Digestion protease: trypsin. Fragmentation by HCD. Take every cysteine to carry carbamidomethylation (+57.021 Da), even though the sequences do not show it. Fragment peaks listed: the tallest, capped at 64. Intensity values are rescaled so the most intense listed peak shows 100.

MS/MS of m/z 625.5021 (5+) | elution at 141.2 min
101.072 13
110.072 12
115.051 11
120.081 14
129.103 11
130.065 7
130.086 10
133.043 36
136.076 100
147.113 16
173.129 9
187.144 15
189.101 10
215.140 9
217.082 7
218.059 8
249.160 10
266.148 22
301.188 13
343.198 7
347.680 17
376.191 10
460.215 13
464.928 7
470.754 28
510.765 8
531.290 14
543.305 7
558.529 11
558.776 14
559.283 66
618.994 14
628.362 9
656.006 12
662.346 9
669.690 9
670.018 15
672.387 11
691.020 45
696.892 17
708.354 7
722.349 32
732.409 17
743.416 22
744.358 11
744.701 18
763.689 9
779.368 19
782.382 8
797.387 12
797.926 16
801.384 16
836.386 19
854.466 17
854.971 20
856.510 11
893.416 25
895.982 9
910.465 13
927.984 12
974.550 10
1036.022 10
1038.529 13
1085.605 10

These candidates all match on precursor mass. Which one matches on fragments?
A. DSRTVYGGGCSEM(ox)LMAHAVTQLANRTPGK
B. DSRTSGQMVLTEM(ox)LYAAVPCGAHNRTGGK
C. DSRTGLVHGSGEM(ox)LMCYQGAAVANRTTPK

Candidate A.

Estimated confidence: very strong, 98%
Marked peaks: 147.113 y1, 301.188 y3, 672.387 y6, 743.416 y7, 856.510 y8, 1085.605 y10, 543.305 y10(2+), 628.362 y12(2+), 696.892 y13(2+), 464.928 y13(3+), 732.409 y14(2+), 797.926 y15(2+), 854.466 y16(2+), 927.984 y17(2+), 618.994 y17(3+), 1036.022 y19(2+), 691.020 y19(3+), 744.358 y20(3+), 782.382 y22(3+), 801.384 y23(3+), 460.215 b4, 559.283 b5, 722.349 b6, 779.368 b7, 836.386 b8, 893.416 b9, 129.103 y1-H2O, 130.086 y1-NH3, 895.982 y17-CH4SO(2+), 531.290 a5, 115.051 int(GG), 217.082 int(SE), 218.059 int(GC), 343.198 int(TQL), 101.072 imm Q, 110.072 imm H, 133.043 imm C(cam), 136.076 imm Y, 854.971 y16(2+)+i